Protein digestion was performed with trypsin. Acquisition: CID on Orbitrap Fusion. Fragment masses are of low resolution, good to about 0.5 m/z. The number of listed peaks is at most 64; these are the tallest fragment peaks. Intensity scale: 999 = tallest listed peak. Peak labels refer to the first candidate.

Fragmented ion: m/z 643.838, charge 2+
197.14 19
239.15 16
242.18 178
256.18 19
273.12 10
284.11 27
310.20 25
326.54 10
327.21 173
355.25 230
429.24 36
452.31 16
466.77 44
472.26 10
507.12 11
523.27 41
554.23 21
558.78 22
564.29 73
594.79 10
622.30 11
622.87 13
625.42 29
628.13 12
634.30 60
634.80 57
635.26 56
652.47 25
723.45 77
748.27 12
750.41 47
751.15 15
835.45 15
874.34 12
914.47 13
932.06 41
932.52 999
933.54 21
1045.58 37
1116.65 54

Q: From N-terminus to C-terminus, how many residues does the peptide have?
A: Residue count: 13.

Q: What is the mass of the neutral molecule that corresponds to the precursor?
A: Take the m/z, subtract 1.00728, multiply what remains by 2, and you get 1285.661 Da.

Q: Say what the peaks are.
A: 564.29: y(5), 932.52: y(9), 466.77: y(9)++, 1045.58: y(10), 523.27: y(10)++, 1116.65: y(11), 558.78: y(11)++, 242.18: b(3), 355.25: b(4), 452.31: b(5), 652.47: b(7), 723.45: b(8), 914.47: y(9)-H2O, 327.21: a(4), 634.80: p-H2O++, 933.54: y(9) isotope

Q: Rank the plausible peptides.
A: VAALPSLAGC[Carbamidomethyl]EAK, 99%

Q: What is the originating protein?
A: ribose-5-phosphate isomerase (AB1Y20_023085, A0AB34JFN7), residues 190 to 202.

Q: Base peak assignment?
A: m/z 932.52, ion y(9), the last 9 residues (PSLAGCEAK), charge 1+.

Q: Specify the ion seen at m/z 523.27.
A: m/z 523.27 is assigned as y(10)++, that is, the last 10 residues (LPSLAGCEAK), charge 2+.

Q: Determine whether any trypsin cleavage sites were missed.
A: No site was missed.